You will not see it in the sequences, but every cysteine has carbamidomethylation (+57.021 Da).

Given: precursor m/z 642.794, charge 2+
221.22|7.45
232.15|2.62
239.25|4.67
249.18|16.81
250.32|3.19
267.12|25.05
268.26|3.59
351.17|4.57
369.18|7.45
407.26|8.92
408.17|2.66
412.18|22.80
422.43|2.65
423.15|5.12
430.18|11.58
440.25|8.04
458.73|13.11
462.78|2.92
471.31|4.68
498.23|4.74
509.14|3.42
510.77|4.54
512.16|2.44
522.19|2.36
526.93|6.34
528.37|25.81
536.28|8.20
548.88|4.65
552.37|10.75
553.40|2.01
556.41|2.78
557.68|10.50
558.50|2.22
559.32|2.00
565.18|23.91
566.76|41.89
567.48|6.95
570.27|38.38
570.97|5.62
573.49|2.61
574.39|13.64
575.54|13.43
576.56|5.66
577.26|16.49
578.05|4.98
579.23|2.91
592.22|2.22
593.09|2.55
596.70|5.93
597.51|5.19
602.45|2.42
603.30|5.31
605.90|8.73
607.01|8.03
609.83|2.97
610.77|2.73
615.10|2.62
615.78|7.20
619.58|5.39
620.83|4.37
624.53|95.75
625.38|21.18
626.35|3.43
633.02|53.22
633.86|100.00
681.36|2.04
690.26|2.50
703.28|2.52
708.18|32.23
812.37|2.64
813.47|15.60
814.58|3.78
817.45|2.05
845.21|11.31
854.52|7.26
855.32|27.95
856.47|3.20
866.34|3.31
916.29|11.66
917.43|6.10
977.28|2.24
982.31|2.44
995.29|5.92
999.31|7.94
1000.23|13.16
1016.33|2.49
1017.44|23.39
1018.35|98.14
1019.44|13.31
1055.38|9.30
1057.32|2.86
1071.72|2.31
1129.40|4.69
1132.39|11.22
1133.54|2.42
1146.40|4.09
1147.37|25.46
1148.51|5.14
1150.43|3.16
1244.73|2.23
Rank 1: HEYFMHATDK[Label:13C(6)], probability 99%
Modified residues: a heavy SILAC label on K10
Cleavages seen: 7 of 9
Residues the ladder does not order: F4-H6
Ions assigned:
369.18 → y3
440.25 → y4
855.32 → y7
1018.35 → y8
1147.37 → y9
574.39 → y9^2
267.12 → b2
430.18 → b3
845.21 → b6
916.29 → b7
458.73 → b7^2
1017.44 → b8
1132.39 → b9
566.76 → b9^2
351.17 → y3-H2O
1129.40 → y9-H2O
565.18 → y9-H2O^2
249.18 → b2-H2O
412.18 → b3-H2O
999.31 → b8-H2O
577.26 → y5 or b4
708.18 → y6 or b5
633.86 → precursor-H2O^2
856.47 → y7 iso1
917.43 → b7 iso1
1019.44 → y8 iso1
1133.54 → b9 iso1
1148.51 → y9 iso1

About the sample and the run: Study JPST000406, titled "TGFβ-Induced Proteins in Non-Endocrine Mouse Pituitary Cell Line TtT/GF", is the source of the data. The sample comes from Mus musculus. The sample: strain: TtT/GF; material: cultured cells; silac mix: vehicle (light) and SB431542 TGFβ receptor I inhibitor (heavy); fraction: fraction 11. The sample was digested using trypsin. For these measurements the instrument was LTQ Orbitrap. Expect fragment mass errors of up to 0.5 m/z.